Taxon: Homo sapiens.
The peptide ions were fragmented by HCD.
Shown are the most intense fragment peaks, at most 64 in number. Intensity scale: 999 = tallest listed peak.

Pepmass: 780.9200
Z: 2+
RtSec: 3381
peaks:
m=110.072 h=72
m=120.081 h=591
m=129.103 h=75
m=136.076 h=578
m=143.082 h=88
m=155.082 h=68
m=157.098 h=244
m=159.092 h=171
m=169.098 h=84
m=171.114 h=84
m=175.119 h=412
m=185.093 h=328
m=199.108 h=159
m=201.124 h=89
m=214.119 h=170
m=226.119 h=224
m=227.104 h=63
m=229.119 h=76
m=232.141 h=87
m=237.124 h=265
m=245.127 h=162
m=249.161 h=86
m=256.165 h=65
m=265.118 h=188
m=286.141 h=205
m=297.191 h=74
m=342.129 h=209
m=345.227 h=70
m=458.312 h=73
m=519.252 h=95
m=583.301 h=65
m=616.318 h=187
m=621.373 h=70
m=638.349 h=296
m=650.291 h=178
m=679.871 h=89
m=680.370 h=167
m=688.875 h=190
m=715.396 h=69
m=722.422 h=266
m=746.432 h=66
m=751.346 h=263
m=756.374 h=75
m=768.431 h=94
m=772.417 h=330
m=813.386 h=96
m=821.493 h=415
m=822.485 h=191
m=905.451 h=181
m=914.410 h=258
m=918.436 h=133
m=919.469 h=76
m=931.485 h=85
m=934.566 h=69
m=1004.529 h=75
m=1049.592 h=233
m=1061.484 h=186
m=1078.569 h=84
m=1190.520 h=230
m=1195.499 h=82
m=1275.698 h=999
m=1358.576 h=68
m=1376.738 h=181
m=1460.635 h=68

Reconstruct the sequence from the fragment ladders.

Precursor m/z = 780.9200, charge = 2+, neutral mass = 1559.825 Da.

The y ions, taken from the C-terminus, build up from water plus a proton (19.018):
y1 175.119: +156.101 = R
y2 232.141: +57.022 = G
y3 345.227: +113.086 = L/I
y4 458.312: +113.085 = L/I
y5 621.373: +163.061 = Y
y6 722.422: +101.049 = T
y7 821.493: +99.071 = V
y8 934.566: +113.073 = L/I
y9 1049.592: +115.026 = D
y11 1275.698: +226.106 = maybe E + P; order not shown
y12 1376.738: +101.040 = T
Gap between the last y ion and the whole peptide (MH+): 184.09 = maybe P + S; order not shown

b ladder from the N-terminus, baseline proton = 1.007:
b2 185.093: +184.086 = maybe P + S; order not shown
b3 286.141: +101.048 = T

That gives <184.086>T<226.106>DLVTYLLGR; these steps do not settle the rest. Each L may be isoleucine.

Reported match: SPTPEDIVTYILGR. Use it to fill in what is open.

SP accounts for the 184.086 gap (calc. 184.085).
PE accounts for the 226.106 gap (calc. 226.095).
The peptide's calculated mass is 1559.820 Da.

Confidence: 0.99
Fragment assignments:
y11+: 1275.698
immonium Y: 136.076
y7+: 821.493
y1+: 175.119
b2+: 185.093
y11++: 638.349
y6+: 722.422
internal TY-CO: 237.124
a2+: 157.098
y9+: 1049.592
internal PED: 342.129
b3+: 286.141
y12++: 688.875
internal TY: 265.118
y12+: 1376.738
y12-NH3++: 680.370
internal PT: 199.108
y12-H2O++: 679.871
internal VT: 201.124
y2+: 232.141
internal LG: 171.114
internal DI: 229.119
y4+: 458.312
y3+: 345.227
y5+: 621.373
y8+: 934.566
internal PE: 227.104